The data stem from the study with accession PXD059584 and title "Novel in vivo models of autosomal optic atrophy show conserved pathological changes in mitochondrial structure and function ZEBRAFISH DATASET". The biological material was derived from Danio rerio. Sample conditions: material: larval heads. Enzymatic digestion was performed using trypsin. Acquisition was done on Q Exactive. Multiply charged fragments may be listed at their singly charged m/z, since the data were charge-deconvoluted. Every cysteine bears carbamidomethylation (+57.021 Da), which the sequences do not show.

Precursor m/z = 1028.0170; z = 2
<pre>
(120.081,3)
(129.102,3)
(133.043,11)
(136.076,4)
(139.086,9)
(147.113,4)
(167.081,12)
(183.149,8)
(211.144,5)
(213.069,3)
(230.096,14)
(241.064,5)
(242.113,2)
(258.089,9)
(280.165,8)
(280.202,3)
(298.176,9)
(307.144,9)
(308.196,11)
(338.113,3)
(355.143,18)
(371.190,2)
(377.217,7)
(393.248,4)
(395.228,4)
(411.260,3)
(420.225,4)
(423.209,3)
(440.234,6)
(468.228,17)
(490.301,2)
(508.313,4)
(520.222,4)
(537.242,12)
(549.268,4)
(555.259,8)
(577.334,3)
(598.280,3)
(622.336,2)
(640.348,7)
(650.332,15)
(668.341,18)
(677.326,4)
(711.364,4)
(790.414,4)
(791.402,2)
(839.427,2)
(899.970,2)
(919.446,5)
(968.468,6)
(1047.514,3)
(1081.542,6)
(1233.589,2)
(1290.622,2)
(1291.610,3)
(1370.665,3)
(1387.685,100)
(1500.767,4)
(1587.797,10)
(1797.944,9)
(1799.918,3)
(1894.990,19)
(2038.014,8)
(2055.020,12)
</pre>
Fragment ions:
147.113 y1
307.144 y2
420.225 y3
549.268 y4
677.326 y5
790.414 y6
919.446 y7
1047.514 y8
1290.622 y11
1387.685 y12
1500.767 y13
1587.797 y14
1797.944 y16
1894.990 y17
258.089 b2
355.143 b3
468.228 b4
555.259 b5
668.341 b6
129.102 y1-18
1370.665 y12-17
537.242 b5-18
650.332 b6-18
133.043 a1
230.096 a2
440.234 a4
640.348 a6
2055.020 precursor
183.149 PL-28 internal
211.144 PL internal
242.113 PGS internal
280.165 PLS-18 internal
298.176 PLS internal
308.196 PPL internal
371.190 QEL internal
395.228 PPLS internal
411.260 PLSL internal
508.313 PPLSL internal
598.280 PGSVQE internal
Ranked matches:
  CPPLSLPGSVQELQELCK, probability 0.99
Formula: C88H147N23O29S2; Bond coverage: 15 of 17; Protein: Troponin I type 2B (skeletal, fast), Tandem duplicate 2 (tnni2b.2, Q6DHP2)